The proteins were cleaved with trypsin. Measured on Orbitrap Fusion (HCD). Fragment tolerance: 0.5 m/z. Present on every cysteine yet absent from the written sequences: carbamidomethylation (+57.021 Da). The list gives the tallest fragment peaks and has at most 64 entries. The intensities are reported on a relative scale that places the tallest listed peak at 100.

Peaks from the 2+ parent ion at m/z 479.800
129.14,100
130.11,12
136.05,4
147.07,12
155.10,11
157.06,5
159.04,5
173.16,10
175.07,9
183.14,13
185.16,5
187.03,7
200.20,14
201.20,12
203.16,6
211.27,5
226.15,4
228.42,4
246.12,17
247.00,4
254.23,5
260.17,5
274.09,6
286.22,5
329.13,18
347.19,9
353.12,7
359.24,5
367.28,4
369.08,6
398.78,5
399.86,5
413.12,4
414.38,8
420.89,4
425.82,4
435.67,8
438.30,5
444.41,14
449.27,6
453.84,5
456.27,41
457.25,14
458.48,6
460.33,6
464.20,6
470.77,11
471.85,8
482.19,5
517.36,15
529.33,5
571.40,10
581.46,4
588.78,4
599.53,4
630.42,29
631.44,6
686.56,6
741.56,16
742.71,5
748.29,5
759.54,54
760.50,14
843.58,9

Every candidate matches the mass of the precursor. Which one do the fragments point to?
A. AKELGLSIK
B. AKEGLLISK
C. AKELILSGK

The answer is AKELGLSIK, option A.

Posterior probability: 99%
Assigned peaks: y1-H2O (129.14), y7 (759.54), y6 (630.42), b3 (329.13), y5 (517.36), y8++ (444.41), b2 (200.20), y7 isotope (760.50), b2-NH3 (183.14), y1 (147.07), parent-H2O++ (470.77), y3 (347.19), y6 isotope (631.44), y4 (460.33), b5-NH3 (482.19), y2 (260.17)